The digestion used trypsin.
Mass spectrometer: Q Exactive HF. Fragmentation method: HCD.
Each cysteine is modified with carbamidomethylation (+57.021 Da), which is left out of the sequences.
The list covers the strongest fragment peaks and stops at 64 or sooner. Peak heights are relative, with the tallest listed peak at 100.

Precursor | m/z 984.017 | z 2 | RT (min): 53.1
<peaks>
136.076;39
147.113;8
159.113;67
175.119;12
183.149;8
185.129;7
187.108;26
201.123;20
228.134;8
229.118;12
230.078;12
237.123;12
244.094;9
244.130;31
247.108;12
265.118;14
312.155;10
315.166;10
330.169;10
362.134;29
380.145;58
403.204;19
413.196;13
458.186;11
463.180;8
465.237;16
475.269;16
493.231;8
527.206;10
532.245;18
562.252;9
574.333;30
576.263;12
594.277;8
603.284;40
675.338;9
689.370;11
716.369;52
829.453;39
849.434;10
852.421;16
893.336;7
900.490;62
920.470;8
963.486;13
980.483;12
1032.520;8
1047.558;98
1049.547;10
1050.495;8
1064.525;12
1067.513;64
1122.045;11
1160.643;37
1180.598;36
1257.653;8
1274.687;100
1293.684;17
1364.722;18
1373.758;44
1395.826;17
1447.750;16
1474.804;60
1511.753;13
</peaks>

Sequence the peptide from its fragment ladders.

Precursor: m/z 984.017; charge: 2+; neutral mass: 1966.019 Da.

Reading from the C-terminal end, the y series starts at water plus a proton (19.018):
y1 175.119: +156.101 = R
y3 403.204: +228.085 = maybe M + P, or N + N; order not shown
y4 532.245: +129.041 = E
y5 603.284: +71.039 = A
y6 716.369: +113.085 = L/I
y7 829.453: +113.084 = L/I
y8 900.490: +71.037 = A
y9 1047.558: +147.068 = F
y10 1160.643: +113.085 = L/I
y11 1274.687: +114.044 = N
y12 1373.758: +99.071 = V
y13 1474.804: +101.046 = T
Beyond the last y ion, up to the whole peptide (MH+): 492.22 = an unresolved gap

From a start of one proton (1.007), the b ions read from the N-terminal end:
b2 265.118: +264.111 = maybe T + Y; order not shown
b3 380.145: +115.027 = D
b4 493.231: +113.086 = L/I
b5 594.277: +101.046 = T
b? 920.470: +326.193 = an unresolved gap

These steps get as far as [gap 264.111]DLTVNLFALLAE[gap 228.085]R, leaving the gaps open. Each L may be isoleucine.

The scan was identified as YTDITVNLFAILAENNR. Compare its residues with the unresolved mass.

The gap of 264.111 is YT, calculated 264.111.
The gap of 228.085 is NN, calculated 228.086.
The peptide's calculated mass is 1966.016 Da.

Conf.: near certain, 99%
Explained peaks:
m/z 1274.69: y11
m/z 1047.56: y9
m/z 900.49: y8
m/z 1474.80: y13
m/z 380.15: b3
m/z 716.37: y6
m/z 1373.76: y12
m/z 603.28: y5
m/z 829.45: y7
m/z 136.08: immonium Y
m/z 1160.64: y10
m/z 362.13: b3-H2O
m/z 201.12: internal TV
m/z 403.20: y3
m/z 532.25: y4
m/z 465.24: a4
m/z 265.12: b2
m/z 247.11: b2-H2O
m/z 175.12: y1
m/z 576.26: b5-H2O
m/z 237.12: a2
m/z 229.12: internal DI
m/z 330.17: internal TDI
m/z 312.16: internal TDI-H2O
m/z 675.34: b6-H2O
m/z 244.09: internal EN
m/z 228.13: internal NL
m/z 493.23: b4
m/z 1257.65: y11-NH3
m/z 920.47: b8
m/z 594.28: b5
m/z 185.13: internal AI
Another precursor seems to contribute: SVGADNYDAMLDSVM[+15.9949]ALISQYDVGRDK [z=3] - y1 147.11, b2 187.11, b3 244.13, b4 315.17, y5 574.33, y7 852.42, y8 980.48, y9 1067.51, y10 1180.60, y11 1293.68, y12 1364.72, y13 1511.75